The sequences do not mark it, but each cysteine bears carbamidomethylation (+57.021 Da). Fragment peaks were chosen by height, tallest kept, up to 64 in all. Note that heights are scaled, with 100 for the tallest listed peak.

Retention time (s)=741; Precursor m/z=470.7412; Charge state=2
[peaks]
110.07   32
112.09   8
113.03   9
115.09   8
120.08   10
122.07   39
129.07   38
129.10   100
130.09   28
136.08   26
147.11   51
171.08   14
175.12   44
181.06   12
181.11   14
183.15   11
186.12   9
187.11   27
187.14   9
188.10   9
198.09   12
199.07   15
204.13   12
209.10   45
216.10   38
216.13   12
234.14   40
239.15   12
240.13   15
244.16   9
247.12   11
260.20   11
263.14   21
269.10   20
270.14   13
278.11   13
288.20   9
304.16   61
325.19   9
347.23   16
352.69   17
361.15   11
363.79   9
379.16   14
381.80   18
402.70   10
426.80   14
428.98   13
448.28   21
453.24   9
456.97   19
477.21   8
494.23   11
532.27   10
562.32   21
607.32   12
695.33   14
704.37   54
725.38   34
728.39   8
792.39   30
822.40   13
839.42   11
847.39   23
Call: TNYNTLSK - very strong, 99%
Modifications: none
Formula: C40H65N11O15
Calculated monoisotopic mass: 939.4662 Da
Error: +1.8 ppm
Intensity explained: 37%
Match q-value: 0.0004
Order taken from the database: none
Assignments: 147.11 [y1+], 234.14 [y2+], 347.23 [y3+], 448.28 [y4+], 562.32 [y5+], 725.38 [y6+], 839.42 [y7+], 216.10 [b2+], 379.16 [b3+], 129.10 [y1-H2O+], 130.09 [y1-NH3+], 216.13 [y2-H2O+], 822.40 [y7-NH3+], 198.09 [b2-H2O+], 199.07 [b2-NH3+], 361.15 [b3-H2O+], 188.10 [a2+], 136.08 [imm(Y)]

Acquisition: Digested with trypsin. MS2 spectra: HCD, acquired on Q Exactive.